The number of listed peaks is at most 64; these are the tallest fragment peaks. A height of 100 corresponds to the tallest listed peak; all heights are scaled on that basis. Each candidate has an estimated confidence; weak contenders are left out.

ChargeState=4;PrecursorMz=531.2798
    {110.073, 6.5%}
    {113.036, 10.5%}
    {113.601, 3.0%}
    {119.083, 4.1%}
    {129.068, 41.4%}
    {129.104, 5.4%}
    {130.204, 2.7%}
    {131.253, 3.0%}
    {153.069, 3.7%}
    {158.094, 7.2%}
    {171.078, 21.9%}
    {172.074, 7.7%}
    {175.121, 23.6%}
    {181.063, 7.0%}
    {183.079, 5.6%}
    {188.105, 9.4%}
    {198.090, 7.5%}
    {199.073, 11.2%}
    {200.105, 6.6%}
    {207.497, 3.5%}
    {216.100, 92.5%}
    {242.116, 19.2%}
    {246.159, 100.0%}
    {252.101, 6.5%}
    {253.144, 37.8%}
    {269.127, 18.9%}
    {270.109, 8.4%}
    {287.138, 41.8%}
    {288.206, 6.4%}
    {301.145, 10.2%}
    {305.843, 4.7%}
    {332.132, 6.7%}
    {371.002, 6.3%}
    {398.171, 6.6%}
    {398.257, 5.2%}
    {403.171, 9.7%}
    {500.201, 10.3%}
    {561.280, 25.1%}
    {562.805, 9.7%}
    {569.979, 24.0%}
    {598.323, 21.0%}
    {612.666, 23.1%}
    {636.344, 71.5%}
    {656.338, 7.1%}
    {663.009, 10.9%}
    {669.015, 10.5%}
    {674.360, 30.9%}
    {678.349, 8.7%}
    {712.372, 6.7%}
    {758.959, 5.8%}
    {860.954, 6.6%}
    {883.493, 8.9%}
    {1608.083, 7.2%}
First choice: TNAQLQRDASHQIRQEAR
P(correct): 99%
Modified residues: none
Error: +5.3 ppm
Matched intensity: 63%
Bond coverage: 10 of 17
Taxon: Homo sapiens
Precursor neutral mass: 2121.090 Da
Assignments: y1 (175.121) | y2 (246.159) | y3++ (188.105) | y9++ (562.805) | y10++ (598.323) | y14+++ (569.979) | y15+++ (612.666) | y16+++ (636.344) | y17+++ (674.360) | b2 (216.100) | b3 (287.138) | b6 (656.338) | y1-NH3 (158.094) | y7-NH3 (883.493) | b2-H2O (198.090) | b2-NH3 (199.073) | b3-H2O (269.127) | b3-NH3 (270.109) | b4-NH3 (398.171) | internal-AQ (200.105) | internal-LQR (398.257) | imm(H) (110.073)

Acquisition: The sample was obtained from Homo sapiens. The peptide ions were fragmented by HCD.